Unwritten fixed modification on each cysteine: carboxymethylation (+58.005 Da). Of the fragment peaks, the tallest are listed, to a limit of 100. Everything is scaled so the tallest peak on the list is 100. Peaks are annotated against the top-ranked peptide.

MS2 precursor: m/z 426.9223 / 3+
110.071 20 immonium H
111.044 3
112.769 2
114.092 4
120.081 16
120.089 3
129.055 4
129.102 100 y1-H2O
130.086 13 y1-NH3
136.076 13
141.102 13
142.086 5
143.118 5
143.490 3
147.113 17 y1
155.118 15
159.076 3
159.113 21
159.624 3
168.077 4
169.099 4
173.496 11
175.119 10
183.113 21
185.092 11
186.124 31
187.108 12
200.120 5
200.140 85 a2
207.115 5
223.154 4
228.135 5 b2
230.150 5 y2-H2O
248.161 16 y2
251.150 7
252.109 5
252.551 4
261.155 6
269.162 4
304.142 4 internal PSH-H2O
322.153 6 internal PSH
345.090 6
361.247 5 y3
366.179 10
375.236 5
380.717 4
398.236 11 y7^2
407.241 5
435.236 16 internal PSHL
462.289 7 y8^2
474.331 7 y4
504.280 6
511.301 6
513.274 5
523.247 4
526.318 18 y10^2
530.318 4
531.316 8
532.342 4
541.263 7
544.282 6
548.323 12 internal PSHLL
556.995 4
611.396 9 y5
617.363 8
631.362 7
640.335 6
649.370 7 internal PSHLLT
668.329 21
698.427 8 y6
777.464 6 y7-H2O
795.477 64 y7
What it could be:
* NIAGKPSHLLTK - 0.99
Mods: none | Chemical formula: C57H99N17O16 | Bonds covered: 9 of 11 | Order not fixed by the main ion series: N1-I2, A3-G4

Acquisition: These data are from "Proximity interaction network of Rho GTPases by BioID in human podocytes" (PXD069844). The sample analysed here came from Homo sapiens. The protein sample was treated with trypsin for digestion. Acquired on Orbitrap Fusion.